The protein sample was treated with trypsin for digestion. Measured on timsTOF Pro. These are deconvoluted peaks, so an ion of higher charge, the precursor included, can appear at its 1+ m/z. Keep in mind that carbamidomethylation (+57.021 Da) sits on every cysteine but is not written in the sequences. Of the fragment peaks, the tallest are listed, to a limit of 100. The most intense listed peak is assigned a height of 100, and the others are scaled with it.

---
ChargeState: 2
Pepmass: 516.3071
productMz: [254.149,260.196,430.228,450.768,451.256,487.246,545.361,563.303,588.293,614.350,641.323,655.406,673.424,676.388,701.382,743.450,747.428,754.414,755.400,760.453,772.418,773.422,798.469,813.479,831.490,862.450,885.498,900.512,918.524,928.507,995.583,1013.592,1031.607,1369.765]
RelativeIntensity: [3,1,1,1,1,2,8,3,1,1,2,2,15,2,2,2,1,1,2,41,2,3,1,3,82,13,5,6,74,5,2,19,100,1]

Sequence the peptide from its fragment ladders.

A neutral mass of 1030.600 Da follows from the precursor at m/z 516.3071 with charge 2+.

Take water plus a proton (19.018) as the start and read the y series from the C-terminus:
y2 260.196: +241.178 = maybe K + L/I; order not shown
y4 545.361: +285.165 = maybe V + W; order not shown
y5 673.424: +128.063 = Q
y6 760.453: +87.029 = S
y7 831.490: +71.037 = A
y8 918.524: +87.034 = S
What remains between the final y ion and the whole peptide (MH+)? 113.08 = L/I

b ladder from the N-terminus, baseline proton = 1.007:
b 487.246: +486.239 = a gap of unknown composition
b 701.382: +214.136 = maybe L/I + T; order not shown
b 772.418: +71.036 = A
b 885.498: +113.080 = L/I
From the end of the b ladder to the whole peptide (MH+, less water): 128.10 = K

From these steps alone: LSASQ[gap 214.136]ALK. I and L are not distinguished.

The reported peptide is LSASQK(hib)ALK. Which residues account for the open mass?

The gap of 214.136 is K(hib), calculated 214.132.
Peptide mass: 1030.602 Da (calculated).

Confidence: 90%
Interpreted peaks:
260.196 → y(2)+ +LK
545.361 → y(4)+ +K(hib)A
673.424 → y(5)+ +Q
760.453 → y(6)+ +S
831.490 → y(7)+ +A
918.524 → y(8)+ +S
487.246 → b(5)+
701.382 → b(6)+ +K(hib)
772.418 → b(7)+ +A
885.498 → b(8)+ +L
813.479 → y(7)-H2O+
900.512 → y(8)-H2O+
451.256 → y(8)-NH3++
254.149 → b(3)-H2O+
754.414 → b(7)-H2O+
755.400 → b(7)-NH3+
1031.607 → parent+
430.228 → internal-SQK(hib)